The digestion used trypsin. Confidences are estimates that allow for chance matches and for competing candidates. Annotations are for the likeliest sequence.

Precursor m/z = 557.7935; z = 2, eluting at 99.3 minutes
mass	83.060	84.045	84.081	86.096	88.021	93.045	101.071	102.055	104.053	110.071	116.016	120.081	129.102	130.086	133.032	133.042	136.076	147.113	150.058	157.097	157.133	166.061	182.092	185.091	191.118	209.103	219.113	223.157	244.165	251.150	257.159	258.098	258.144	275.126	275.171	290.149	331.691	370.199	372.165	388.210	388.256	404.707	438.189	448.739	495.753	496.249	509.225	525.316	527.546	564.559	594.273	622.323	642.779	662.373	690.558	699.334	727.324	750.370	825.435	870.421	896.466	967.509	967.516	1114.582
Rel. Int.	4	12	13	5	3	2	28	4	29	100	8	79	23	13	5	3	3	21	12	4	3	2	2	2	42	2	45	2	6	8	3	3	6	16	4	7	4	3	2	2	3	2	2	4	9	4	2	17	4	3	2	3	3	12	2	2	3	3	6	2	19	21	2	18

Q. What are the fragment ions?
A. 147.11 (y1 +K); 275.17 (y2 +Q); 388.26 (y3 +L); 525.32 (y4 +H); 662.37 (y5 +H); 331.69 (y5 2+); 825.44 (y6 +Y); 896.47 (y7 +A); 448.74 (y7 2+); 967.51 (y8 +A); 219.11 (b2 +FA); 290.15 (b3 +A); 727.32 (b6 +YHH); 129.10 (y1-H2O); 130.09 (y1-NH3); 257.16 (y2-H2O); 258.14 (y2-NH3); 404.71 (y6-NH3 2+); 191.12 (a2); 699.33 (a6); 1114.58 (parent); 223.16 (int. HL-CO); 251.15 (int. HL); 275.13 (int. HH); 372.17 (int. AYH); 388.21 (int. HHL); 438.19 (int. YHH); 509.23 (int. AYHH); 84.05 (Q-NH3 immonium); 84.08 (K-NH3 immonium); 86.10 (L/I immonium); 101.07 (Q immonium); 110.07 (H immonium); 120.08 (F immonium); 136.08 (Y immonium)

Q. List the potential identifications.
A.
#1 FAAYHHLQK, probability 99%

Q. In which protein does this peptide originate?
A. Outer membrane protein assembly factor BamA (bamA, O25369, Helicobacter pylori), residues 720 to 728.

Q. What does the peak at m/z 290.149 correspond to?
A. m/z 290.149 = b3; the first 3 residues (FAA), charge 1+.